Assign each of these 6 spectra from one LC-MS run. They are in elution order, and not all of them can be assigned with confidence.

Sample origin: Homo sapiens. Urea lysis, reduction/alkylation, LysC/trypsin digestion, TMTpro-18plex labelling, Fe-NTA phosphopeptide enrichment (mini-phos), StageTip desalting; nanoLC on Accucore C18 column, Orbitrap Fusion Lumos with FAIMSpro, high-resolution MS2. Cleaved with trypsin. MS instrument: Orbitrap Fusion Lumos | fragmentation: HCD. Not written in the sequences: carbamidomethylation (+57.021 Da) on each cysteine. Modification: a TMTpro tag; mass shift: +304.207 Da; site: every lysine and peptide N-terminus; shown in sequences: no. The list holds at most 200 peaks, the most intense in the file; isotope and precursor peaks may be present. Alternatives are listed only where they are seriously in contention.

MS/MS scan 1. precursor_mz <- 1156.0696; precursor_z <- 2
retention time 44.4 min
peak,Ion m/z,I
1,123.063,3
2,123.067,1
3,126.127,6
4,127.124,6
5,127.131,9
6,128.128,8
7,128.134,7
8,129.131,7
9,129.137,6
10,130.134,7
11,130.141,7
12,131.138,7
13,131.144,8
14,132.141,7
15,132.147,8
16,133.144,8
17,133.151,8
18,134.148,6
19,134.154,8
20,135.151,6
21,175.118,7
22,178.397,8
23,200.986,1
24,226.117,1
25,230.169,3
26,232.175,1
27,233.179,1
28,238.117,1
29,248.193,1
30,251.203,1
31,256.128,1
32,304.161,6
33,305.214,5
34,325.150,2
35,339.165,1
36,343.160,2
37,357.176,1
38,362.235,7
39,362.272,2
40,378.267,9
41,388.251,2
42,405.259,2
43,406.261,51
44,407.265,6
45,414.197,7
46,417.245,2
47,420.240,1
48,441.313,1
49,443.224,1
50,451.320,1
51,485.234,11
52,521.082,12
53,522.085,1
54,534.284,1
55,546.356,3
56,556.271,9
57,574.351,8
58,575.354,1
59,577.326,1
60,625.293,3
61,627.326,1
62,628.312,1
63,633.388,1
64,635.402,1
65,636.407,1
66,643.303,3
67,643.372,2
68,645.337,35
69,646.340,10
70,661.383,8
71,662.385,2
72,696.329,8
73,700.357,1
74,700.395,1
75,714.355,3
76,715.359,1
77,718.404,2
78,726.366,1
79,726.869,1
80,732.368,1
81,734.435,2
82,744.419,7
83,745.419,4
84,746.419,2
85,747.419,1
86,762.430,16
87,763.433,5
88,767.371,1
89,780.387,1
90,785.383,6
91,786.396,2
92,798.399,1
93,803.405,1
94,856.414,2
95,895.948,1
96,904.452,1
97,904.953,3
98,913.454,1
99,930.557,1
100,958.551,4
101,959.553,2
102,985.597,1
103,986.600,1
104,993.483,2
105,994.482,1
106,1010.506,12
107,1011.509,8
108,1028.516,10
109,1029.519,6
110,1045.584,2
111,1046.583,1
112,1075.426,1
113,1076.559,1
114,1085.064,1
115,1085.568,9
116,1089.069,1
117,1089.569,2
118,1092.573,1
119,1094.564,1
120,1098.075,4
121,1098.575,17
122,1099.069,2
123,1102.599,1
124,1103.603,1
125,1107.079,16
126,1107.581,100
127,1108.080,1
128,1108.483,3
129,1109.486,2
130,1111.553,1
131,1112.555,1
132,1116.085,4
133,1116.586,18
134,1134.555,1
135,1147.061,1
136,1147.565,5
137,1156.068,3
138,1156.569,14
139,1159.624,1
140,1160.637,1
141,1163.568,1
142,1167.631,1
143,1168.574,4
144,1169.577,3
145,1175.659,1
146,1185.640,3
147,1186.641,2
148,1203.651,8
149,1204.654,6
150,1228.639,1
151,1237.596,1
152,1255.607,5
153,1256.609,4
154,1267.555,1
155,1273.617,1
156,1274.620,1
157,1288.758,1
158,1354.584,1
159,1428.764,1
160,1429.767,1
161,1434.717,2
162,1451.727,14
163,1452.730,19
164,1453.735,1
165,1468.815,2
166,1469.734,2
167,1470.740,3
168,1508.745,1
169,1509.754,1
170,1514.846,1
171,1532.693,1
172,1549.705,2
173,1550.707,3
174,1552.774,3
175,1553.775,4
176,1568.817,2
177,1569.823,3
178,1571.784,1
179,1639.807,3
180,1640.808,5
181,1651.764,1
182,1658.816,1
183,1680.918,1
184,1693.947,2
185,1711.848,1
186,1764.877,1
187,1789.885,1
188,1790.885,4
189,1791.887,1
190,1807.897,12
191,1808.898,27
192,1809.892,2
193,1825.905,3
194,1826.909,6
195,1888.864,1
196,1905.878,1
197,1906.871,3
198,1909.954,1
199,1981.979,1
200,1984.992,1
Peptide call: TPASTPVSGTPQAS[Phospho]PMIER
Match confidence: almost certain
Also possible: none close
Mods: phosphorylation on S14
Bonds covered: 13 of 18
Organism: Homo sapiens
Labelled peaks:
126.127 tag reporter
127.124 tag reporter
127.131 tag reporter
128.128 tag reporter
128.134 tag reporter
129.131 tag reporter
129.137 tag reporter
130.134 tag reporter
130.141 tag reporter
131.138 tag reporter
131.144 tag reporter
132.141 tag reporter
132.147 tag reporter
133.144 tag reporter
133.151 tag reporter
134.148 tag reporter
134.154 tag reporter
135.151 tag reporter
175.118 y1
226.117 int PQ
238.117 int PAS-H2O
256.128 int PAS
304.161 y2
305.214 whole tag
343.160 int SGTP
357.176 int PAST
378.267 a1
406.261 b1
407.265 b1 13C
417.245 y3
546.356 a3
574.351 b3
575.354 b3 13C
627.326 y5-H2O
628.312 y5-NH3
633.388 a4
643.372 b4-H2O
645.337 y5
646.340 y5 13C
661.383 b4
662.385 b4 13C
714.355 y6-H3PO4
715.359 y6-H3PO4 13C
726.366 y14-H3PO4²⁺
734.435 a5
744.419 b5-H2O
745.419 b5-H2O 13C
746.419 b5-H2O 13C2
747.419 b5-H2O 13C3
762.430 b5
763.433 b5 13C
904.452 y18-H3PO4²⁺
904.953 y18-H3PO4²⁺ 13C
913.454 y8-H3PO4
930.557 a7
958.551 b7
959.553 b7 13C
1010.506 y9-H3PO4
1011.509 y9-H3PO4 13C
1045.584 b8
1046.583 b8 13C
1102.599 b9
1103.603 b9 13C
1107.079 p-H3PO4²⁺
1108.483 y9
1109.486 y9 13C
1111.553 y10-H3PO4
1112.555 y10-H3PO4 13C
1147.061 p-H2O²⁺
1156.068 p²⁺
1168.574 y11-H3PO4
1169.577 y11-H3PO4 13C
1175.659 a10
1185.640 b10-H2O
1186.641 b10-H2O 13C
1203.651 b10
1204.654 b10 13C
1255.607 y12-H3PO4
1256.609 y12-H3PO4 13C
1428.764 b12
1429.767 b12 13C
1451.727 y14-H3PO4
1452.730 y14-H3PO4 13C
1453.735 y14-H3PO4 13C2
1549.705 y14
1550.707 y14 13C
1552.774 y15-H3PO4
1553.775 y15-H3PO4 13C
1568.817 b14-H3PO4
1569.823 b14-H3PO4 13C
1639.807 y16-H3PO4
1807.897 y18-H3PO4
1905.878 y18

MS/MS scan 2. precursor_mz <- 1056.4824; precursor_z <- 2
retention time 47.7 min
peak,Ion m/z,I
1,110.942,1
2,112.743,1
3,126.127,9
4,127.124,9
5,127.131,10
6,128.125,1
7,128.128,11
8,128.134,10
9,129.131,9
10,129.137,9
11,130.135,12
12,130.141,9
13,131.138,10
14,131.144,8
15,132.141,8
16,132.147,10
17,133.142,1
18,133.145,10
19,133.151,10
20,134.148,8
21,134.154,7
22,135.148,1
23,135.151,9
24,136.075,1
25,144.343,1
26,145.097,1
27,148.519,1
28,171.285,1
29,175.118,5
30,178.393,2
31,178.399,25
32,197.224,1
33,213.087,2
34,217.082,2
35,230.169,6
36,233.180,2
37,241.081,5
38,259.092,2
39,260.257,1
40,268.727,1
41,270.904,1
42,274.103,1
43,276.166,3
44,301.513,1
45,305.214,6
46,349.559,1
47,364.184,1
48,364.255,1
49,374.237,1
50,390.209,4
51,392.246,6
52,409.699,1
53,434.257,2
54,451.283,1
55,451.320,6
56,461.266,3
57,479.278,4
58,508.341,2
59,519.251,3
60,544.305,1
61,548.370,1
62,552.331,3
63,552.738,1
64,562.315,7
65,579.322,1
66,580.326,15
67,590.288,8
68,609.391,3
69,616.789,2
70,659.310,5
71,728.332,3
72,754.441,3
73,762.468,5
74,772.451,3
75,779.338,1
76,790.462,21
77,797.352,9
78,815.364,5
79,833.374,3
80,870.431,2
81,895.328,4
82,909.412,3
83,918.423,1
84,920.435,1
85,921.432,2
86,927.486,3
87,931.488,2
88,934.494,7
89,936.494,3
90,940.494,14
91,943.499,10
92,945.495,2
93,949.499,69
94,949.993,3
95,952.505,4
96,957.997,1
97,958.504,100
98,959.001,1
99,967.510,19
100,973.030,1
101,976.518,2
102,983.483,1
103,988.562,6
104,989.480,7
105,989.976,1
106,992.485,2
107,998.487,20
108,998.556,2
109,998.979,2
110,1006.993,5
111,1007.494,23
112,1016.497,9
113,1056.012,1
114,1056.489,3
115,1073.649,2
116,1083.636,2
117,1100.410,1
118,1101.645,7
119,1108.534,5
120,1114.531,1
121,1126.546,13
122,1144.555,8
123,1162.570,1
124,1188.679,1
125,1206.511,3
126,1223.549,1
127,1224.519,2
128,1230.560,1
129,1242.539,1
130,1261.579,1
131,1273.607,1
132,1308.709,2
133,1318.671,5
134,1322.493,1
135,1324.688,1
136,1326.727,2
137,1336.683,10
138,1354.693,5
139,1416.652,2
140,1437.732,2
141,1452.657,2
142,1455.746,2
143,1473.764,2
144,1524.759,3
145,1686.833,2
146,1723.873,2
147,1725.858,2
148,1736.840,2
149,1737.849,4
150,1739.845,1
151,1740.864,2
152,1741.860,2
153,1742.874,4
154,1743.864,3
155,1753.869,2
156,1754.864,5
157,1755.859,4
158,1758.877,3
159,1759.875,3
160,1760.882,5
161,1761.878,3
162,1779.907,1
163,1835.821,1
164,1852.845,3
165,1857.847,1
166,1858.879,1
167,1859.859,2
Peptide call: SSTPLPTISS[Phospho]S[Phospho]AENTR
Match confidence: highly likely
Also possible: none close
Mods: phosphorylation on S10 and phosphorylation on S11
Bonds covered: 12 of 15
Organism: Homo sapiens
Labelled peaks:
126.127 tag reporter
127.124 tag reporter
127.131 tag reporter
128.125 tag reporter
128.128 tag reporter
128.134 tag reporter
129.131 tag reporter
129.137 tag reporter
130.135 tag reporter
130.141 tag reporter
131.138 tag reporter
131.144 tag reporter
132.141 tag reporter
132.147 tag reporter
133.142 tag reporter
133.145 tag reporter
133.151 tag reporter
134.148 tag reporter
134.154 tag reporter
135.148 tag reporter
135.151 tag reporter
175.118 y1
276.166 y2
305.214 whole tag
364.255 a1
390.209 y3
392.246 b1
451.283 a2
461.266 b2-H2O
479.278 b2
519.251 y4
552.331 a3
562.315 b3-H2O
580.326 b3
590.288 y5
659.310 y6-H3PO4
762.468 a5
772.451 b5-H2O
790.462 b5
988.562 b7
1007.494 p-H3PO4²⁺
1073.649 a8
1083.636 b8-H2O
1101.645 b8
1188.679 b9
1224.519 y11-H3PO4
1322.493 y11

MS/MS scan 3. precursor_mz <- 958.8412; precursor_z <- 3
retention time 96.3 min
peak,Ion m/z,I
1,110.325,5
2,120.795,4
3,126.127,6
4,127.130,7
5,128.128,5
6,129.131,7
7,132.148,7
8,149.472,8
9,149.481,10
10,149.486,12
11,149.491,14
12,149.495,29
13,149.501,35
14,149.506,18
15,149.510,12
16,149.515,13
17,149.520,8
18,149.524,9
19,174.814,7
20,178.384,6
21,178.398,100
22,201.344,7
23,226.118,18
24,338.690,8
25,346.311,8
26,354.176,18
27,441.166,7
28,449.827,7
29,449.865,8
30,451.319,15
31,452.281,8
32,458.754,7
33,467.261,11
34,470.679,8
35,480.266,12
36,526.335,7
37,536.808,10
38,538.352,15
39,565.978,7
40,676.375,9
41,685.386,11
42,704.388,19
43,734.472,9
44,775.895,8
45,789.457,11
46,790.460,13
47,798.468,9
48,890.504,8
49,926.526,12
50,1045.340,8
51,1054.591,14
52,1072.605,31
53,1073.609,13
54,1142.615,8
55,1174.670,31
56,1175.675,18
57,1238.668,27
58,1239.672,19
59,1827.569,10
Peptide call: FSHLTS[Phospho]LPQQLPSQQLM[Oxidation]SK
Match confidence: highly likely
Also possible: none close
Mods: phosphorylation on S6 and oxidation on M17
Bonds covered: 11 of 18
Organism: Homo sapiens
Labelled peaks:
126.127 tag reporter
127.130 tag reporter
128.128 tag reporter
129.131 tag reporter
132.148 tag reporter
338.690 b3²⁺
354.176 int PQQ
451.319 y1
452.281 b1
467.261 int LPQQ
480.266 b6-H3PO4²⁺
536.808 b7-H3PO4²⁺
538.352 y2
676.375 b3
685.386 y3
734.472 y4-CH4SO
789.457 b4
798.468 y4
890.504 b5
926.526 y5
1054.591 y6
1072.605 b7-H3PO4
1073.609 b7-H3PO4 13C
1174.670 y8-CH4SO
1175.675 y8-CH4SO 13C
1238.668 y8
1239.672 y8 13C

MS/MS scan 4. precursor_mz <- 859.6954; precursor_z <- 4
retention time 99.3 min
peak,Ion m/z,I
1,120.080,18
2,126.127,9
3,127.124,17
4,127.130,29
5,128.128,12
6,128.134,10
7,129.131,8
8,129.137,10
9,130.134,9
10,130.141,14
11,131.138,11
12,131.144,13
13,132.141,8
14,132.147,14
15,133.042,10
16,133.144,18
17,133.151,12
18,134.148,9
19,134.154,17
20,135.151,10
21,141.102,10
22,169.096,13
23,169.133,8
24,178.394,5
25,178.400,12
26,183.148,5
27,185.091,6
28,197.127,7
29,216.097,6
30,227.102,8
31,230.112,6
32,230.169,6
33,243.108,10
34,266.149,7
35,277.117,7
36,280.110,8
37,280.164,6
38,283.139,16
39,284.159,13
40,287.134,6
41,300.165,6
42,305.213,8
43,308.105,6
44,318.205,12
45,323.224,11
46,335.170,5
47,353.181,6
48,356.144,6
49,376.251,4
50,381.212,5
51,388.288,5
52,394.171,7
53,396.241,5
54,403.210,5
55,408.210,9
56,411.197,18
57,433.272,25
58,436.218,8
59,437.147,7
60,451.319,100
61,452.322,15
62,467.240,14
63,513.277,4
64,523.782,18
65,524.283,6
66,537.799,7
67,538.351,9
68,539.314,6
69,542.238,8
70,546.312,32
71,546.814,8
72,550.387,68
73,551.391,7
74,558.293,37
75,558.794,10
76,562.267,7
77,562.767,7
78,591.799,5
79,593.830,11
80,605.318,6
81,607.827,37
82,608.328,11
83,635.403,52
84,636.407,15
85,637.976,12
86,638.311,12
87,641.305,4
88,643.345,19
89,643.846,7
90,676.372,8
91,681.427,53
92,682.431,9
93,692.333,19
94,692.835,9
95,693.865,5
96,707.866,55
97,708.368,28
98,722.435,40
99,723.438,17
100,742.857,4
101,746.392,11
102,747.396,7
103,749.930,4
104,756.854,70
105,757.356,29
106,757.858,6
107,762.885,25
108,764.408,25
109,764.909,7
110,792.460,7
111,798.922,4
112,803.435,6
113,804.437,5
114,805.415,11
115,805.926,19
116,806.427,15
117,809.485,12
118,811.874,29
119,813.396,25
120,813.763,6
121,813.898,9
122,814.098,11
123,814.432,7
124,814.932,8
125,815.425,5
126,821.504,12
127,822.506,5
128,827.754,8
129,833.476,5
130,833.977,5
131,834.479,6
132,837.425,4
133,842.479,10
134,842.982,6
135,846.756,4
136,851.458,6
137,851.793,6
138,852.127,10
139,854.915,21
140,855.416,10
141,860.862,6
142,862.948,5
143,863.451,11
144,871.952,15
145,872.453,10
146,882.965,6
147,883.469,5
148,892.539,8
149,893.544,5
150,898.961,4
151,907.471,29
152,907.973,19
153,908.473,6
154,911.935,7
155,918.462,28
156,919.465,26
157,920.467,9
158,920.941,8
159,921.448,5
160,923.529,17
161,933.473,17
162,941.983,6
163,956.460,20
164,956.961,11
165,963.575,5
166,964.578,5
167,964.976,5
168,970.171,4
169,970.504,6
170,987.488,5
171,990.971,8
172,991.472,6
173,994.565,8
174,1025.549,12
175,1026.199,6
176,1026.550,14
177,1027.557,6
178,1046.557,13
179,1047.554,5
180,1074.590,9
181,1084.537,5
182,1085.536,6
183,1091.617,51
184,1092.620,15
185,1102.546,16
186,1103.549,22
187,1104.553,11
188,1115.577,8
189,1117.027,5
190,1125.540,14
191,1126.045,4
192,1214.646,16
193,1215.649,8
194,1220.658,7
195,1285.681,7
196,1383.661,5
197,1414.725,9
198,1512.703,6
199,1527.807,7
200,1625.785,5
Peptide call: QPSWDPSPVSS[Phospho]TVPAPSPLSAAAVSPSK
Match confidence: less likely
Also possible: QPSWDPSPVS[Phospho]STVPAPSPLSAAAVSPSK - less likely; QPSWDPSPVSSTVPAPS[Phospho]PLSAAAVSPSK - less likely; QPSWDPSPVSST[Phospho]VPAPSPLSAAAVSPSK - less likely
Labelled peaks (first sequence):
126.127 tag reporter
127.124 tag reporter
127.130 tag reporter
128.128 tag reporter
128.134 tag reporter
129.131 tag reporter
129.137 tag reporter
130.134 tag reporter
130.141 tag reporter
131.138 tag reporter
131.144 tag reporter
132.141 tag reporter
132.147 tag reporter
133.144 tag reporter
133.151 tag reporter
134.148 tag reporter
134.154 tag reporter
135.151 tag reporter
305.213 whole tag
318.205 y3²⁺
433.272 b1
451.319 y1
452.322 y1 13C
538.351 y2
635.403 y3
636.407 y3 13C
722.435 y4
723.438 y4 13C
749.930 y13-NH3²⁺
803.435 b4
804.437 b4 13C
821.504 y5
822.506 y5 13C
833.476 y15-H2O²⁺
833.977 y15-H2O²⁺ 13C
834.479 y15-H2O²⁺ 13C2
842.479 y15²⁺
842.982 y15²⁺ 13C
892.539 y6
893.544 y6 13C
918.462 b5
919.465 b5 13C
920.467 b5 13C2
963.575 y7
964.578 y7 13C
1084.537 b7-H2O
1085.536 b7-H2O 13C
1102.546 b7

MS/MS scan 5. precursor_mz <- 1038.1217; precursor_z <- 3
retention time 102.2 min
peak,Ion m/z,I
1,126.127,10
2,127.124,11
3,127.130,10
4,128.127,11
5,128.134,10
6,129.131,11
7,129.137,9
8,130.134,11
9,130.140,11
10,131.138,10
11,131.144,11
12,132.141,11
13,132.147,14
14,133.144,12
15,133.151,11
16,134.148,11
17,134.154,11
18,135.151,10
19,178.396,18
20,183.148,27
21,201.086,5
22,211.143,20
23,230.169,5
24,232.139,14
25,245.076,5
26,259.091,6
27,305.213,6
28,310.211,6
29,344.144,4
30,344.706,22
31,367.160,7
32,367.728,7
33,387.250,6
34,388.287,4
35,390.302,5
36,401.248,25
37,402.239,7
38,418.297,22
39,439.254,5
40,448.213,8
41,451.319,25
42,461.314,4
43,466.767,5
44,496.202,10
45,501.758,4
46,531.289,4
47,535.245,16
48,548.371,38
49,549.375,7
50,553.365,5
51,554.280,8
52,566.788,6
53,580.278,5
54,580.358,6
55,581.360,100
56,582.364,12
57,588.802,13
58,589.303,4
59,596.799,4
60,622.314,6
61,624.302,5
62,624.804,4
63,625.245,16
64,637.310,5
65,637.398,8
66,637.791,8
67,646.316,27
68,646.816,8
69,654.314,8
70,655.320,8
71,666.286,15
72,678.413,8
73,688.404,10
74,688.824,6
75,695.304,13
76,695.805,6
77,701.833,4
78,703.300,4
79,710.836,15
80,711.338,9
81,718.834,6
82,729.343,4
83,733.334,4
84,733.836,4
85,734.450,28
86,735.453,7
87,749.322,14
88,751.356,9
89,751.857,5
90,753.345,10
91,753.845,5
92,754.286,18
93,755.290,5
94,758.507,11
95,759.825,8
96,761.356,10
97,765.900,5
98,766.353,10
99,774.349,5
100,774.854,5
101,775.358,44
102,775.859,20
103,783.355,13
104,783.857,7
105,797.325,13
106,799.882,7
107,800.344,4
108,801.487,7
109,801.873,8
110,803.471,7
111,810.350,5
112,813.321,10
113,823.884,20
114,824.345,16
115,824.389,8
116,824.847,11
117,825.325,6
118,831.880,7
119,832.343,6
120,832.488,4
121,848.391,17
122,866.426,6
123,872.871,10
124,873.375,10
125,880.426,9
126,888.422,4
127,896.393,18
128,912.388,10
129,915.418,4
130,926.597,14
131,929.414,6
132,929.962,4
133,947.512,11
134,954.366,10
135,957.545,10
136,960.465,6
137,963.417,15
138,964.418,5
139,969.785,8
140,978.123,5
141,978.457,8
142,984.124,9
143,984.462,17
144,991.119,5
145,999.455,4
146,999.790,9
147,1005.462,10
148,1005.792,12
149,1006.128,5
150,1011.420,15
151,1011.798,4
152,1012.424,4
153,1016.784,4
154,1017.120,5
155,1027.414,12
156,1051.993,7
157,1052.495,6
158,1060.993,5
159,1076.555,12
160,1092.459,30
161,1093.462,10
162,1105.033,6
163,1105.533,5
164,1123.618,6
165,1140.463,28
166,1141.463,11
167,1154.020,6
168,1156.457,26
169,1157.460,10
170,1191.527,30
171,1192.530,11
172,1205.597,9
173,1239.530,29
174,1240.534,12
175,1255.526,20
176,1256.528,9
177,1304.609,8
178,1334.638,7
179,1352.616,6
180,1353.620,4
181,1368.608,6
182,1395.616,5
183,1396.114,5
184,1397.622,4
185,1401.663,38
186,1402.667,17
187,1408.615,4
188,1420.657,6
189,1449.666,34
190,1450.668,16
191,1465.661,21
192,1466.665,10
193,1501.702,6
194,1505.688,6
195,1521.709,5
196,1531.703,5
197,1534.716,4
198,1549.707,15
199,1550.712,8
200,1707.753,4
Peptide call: RGTS[Phospho]LMEDDEEPIVEDVM[Oxidation]MSSEGR
Match confidence: highly likely
Also possible: RGT[Phospho]SLMEDDEEPIVEDVM[Oxidation]MSSEGR - less likely
Mods: phosphorylation on S4 and oxidation on M18
Bonds covered: 16 of 23
Organism: Homo sapiens
Labelled peaks (first sequence):
126.127 tag reporter
127.124 tag reporter
127.130 tag reporter
128.127 tag reporter
128.134 tag reporter
129.131 tag reporter
129.137 tag reporter
130.134 tag reporter
130.140 tag reporter
131.138 tag reporter
131.144 tag reporter
132.141 tag reporter
132.147 tag reporter
133.144 tag reporter
133.151 tag reporter
134.148 tag reporter
134.154 tag reporter
135.151 tag reporter
232.139 y2
305.213 whole tag
310.211 int PIV
344.144 int VED
344.706 b4-H3PO4²⁺
401.248 b5-H3PO4²⁺
439.254 int EPIV
448.213 y4
461.314 b1
466.767 b6-H3PO4²⁺
531.289 b7-H3PO4²⁺
535.245 y5
554.280 int PIVED
580.278 b7²⁺
588.802 b8-H3PO4²⁺
589.303 b8-H3PO4²⁺ 13C
637.791 b8²⁺
646.316 b9-H3PO4²⁺
646.816 b9-H3PO4²⁺ 13C
666.286 y6
688.404 b4-H3PO4
695.304 b9²⁺
695.805 b9²⁺ 13C
710.836 b10-H3PO4²⁺
711.338 b10-H3PO4²⁺ 13C
733.334 y13²⁺
733.836 y13²⁺ 13C
749.322 y7-CH4SO
759.825 b10²⁺
775.358 b11-H3PO4²⁺
775.859 b11-H3PO4²⁺ 13C
801.487 b5-H3PO4
813.321 y7
823.884 b12-H3PO4²⁺
824.345 b11²⁺
824.389 b12-H3PO4²⁺ 13C
824.847 b11²⁺ 13C
848.391 y8-CH4SO
872.871 b12²⁺
873.375 b12²⁺ 13C
880.426 b13-H3PO4²⁺
912.388 y8
929.414 b13²⁺
929.962 b14-H3PO4²⁺
963.417 y9-CH4SO
964.418 y9-CH4SO 13C
1005.462 p-H3PO4³⁺
1005.792 p-H3PO4³⁺ 13C
1006.128 p-H3PO4³⁺ 13C2
1016.784 p-CH4SO³⁺
1017.120 p-CH4SO³⁺ 13C
1027.414 y9
1051.993 b16-H3PO4²⁺
1052.495 b16-H3PO4²⁺ 13C
1092.459 b16-NH3²⁺
1156.457 y10
1157.460 y10 13C
1191.527 y11-CH4SO
1192.530 y11-CH4SO 13C
1255.526 y11
1256.528 y11 13C
1304.609 y12-CH4SO
1368.608 y12
1401.663 y13-CH4SO
1402.667 y13-CH4SO 13C
1420.657 b10-H3PO4
1465.661 y13
1466.665 y13 13C
1549.707 b11-H3PO4
1550.712 b11-H3PO4 13C

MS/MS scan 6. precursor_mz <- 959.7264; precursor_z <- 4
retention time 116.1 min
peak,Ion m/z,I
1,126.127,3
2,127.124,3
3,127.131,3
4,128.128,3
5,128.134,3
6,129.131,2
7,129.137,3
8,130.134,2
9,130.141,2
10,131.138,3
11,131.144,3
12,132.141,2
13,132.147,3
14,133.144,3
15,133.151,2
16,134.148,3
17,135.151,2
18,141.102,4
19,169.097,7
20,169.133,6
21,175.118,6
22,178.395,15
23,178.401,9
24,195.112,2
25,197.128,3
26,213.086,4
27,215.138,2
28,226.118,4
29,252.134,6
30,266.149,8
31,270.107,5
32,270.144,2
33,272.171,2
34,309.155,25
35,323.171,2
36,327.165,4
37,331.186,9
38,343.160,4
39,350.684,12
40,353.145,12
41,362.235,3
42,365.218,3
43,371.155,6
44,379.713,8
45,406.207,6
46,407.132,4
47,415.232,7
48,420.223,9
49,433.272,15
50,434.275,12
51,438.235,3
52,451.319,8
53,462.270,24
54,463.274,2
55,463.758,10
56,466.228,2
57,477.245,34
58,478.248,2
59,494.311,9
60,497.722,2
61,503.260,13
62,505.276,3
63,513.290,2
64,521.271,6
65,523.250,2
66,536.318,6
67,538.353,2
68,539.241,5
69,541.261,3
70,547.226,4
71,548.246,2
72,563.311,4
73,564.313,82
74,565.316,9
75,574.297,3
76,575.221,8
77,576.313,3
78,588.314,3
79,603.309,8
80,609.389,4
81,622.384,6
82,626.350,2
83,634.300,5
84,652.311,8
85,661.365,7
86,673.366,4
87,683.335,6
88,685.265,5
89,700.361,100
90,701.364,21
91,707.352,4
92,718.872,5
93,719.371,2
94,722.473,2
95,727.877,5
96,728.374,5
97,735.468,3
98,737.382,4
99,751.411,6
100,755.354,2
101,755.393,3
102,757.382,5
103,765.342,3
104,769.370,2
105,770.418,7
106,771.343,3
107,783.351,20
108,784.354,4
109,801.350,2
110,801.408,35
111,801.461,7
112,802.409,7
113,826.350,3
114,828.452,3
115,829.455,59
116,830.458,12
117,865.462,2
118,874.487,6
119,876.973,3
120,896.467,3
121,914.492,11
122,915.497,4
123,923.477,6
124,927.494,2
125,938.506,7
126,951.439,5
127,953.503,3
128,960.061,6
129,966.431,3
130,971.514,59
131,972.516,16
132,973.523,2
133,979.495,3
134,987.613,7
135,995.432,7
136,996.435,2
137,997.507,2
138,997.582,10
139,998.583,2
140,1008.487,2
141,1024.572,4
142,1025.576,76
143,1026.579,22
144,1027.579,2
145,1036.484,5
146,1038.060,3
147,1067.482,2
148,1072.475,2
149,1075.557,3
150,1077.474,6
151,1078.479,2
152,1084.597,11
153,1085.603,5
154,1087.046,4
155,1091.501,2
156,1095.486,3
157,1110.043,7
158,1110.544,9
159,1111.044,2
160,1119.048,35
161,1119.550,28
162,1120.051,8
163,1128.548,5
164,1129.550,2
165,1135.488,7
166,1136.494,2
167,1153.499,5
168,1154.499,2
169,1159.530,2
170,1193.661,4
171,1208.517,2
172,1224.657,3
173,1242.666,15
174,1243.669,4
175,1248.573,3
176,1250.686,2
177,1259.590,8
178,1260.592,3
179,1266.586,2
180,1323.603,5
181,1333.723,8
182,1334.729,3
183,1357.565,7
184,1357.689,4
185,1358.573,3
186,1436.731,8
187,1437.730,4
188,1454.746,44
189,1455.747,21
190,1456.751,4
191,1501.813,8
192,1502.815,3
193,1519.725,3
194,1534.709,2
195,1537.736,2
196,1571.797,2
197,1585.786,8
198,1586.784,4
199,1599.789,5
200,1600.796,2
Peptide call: GAMPPAPVPAGT[Phospho]PAPPGPATMMPDGTLGLTPPTTER
Match confidence: almost certain
Also possible: none close
Mods: phosphorylation on T12
Bonds covered: 20 of 35
Organism: Homo sapiens
Labelled peaks:
126.127 tag reporter
127.124 tag reporter
127.131 tag reporter
128.128 tag reporter
128.134 tag reporter
129.131 tag reporter
129.137 tag reporter
130.134 tag reporter
130.141 tag reporter
131.138 tag reporter
131.144 tag reporter
132.141 tag reporter
132.147 tag reporter
133.144 tag reporter
133.151 tag reporter
134.148 tag reporter
135.151 tag reporter
141.102 int PA-CO
169.097 int PA
169.133 int PV-CO
175.118 y1
195.112 int PP
197.128 int PV
213.086 int PD
215.138 int TL
226.118 int PAG
252.134 int PPG
266.149 int PPA
270.107 int PDG
270.144 int PAT
323.171 int APPG
327.165 int GPAT
350.684 y6²⁺
362.235 b1
365.218 int PAPV
371.155 int PDGT
407.132 int PAGT[Phospho]
420.223 int PAPPG
433.272 b2
462.270 int PPAPV
463.274 int PPAPV 13C
521.271 int PPGPAT
536.318 a3
541.261 int PDGTLG
564.313 b3
565.316 b3 13C
575.221 int PAGT[Phospho]PA
603.309 y5
661.365 b4
683.335 y6-NH3
700.361 y6
701.364 y6 13C
718.872 y14-H2O²⁺
719.371 y14-H2O²⁺ 13C
727.877 y14²⁺
728.374 y14²⁺ 13C
801.408 y7
801.461 a6
802.409 y7 13C
829.455 b6
830.458 b6 13C
914.492 y8
915.497 y8 13C
953.503 y9-H2O
971.514 y9
972.516 y9 13C
973.523 y9 13C2
997.582 a8
998.583 a8 13C
1025.576 b8
1026.579 b8 13C
1027.579 b8 13C2
1084.597 y10
1085.603 y10 13C
1110.043 y22-H2O²⁺
1110.544 y22-H2O²⁺ 13C
1111.044 y22-H2O²⁺ 13C2
1119.048 y22²⁺
1119.550 y22²⁺ 13C
1120.051 y22²⁺ 13C2
1193.661 b10
1224.657 y12-H2O
1242.666 y12
1243.669 y12 13C
1250.686 b11
1333.723 b12-H3PO4
1334.729 b12-H3PO4 13C
1357.689 y13
1436.731 y14-H2O
1437.730 y14-H2O 13C
1454.746 y14
1455.747 y14 13C
1456.751 y14 13C2
1501.813 b14-H3PO4
1502.815 b14-H3PO4 13C
1571.797 a14
1585.786 y15
1586.784 y15 13C
1599.789 b14
1600.796 b14 13C